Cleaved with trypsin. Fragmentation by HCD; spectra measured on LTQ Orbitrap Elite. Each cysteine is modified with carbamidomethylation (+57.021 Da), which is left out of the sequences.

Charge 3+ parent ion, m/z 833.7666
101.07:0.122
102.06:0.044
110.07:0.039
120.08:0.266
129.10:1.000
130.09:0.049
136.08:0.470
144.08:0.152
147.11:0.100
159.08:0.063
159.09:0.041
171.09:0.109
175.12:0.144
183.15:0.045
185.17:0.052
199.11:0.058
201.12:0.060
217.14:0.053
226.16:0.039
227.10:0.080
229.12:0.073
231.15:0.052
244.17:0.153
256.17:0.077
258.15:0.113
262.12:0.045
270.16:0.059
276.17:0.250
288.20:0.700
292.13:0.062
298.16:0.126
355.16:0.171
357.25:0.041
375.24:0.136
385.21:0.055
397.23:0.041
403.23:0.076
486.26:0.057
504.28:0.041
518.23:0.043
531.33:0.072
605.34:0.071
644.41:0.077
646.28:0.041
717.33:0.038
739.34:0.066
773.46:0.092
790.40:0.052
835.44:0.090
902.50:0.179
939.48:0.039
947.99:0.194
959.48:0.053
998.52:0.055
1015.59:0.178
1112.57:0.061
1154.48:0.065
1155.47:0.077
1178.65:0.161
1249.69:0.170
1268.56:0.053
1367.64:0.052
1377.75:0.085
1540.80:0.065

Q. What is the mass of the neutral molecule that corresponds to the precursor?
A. Taking the proton mass 1.00728 off the m/z and then multiplying by 3 gives 2498.278 Da.

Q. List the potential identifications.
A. FKVETPEQYQAYLEELKDIR
Confidence: 99%

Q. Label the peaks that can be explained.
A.
288.20	y(2)
136.08	immonium Y
120.08	immonium F
276.17	b(2)
947.99	y(15)(2+)
902.50	y(7)
1015.59	y(8)
355.16	PEQ internal
1249.69	y(10)
1178.65	y(9)
175.12	y(1)
375.24	b(3)
101.07	immonium Q
773.46	y(6)
1377.75	y(11)
227.10	PE internal
644.41	y(5)
403.23	y(3)
229.12	VE internal
531.33	y(4)
605.34	b(5)
1540.80	y(12)
292.13	QY internal
1112.57	y(18)(2+)
201.12	VE-CO internal
199.11	TP internal
486.26	ELKD internal
998.52	y(16)(2+)
959.48	b(8)
790.40	b(13)-H2O(2+)
102.06	immonium E
518.23	PEQY internal
646.28	PEQYQ internal
504.28	b(4)
939.48	y(15)-NH3(2+)
717.33	PEQYQA internal

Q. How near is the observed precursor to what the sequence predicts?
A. The calculated m/z equals 833.7637; accordingly, the error equals +3.5 ppm.

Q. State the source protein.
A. Cytochrome c oxidase subunit 6, mitochondrial (COX6, A0A1D8PH08), residues 114 to 133.

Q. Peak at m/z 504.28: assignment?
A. m/z 504.28 = b(4); the first 4 residues (FKVE), charge 1+.

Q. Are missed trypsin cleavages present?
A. Missed cleavage count: 2; located after K2 and K17.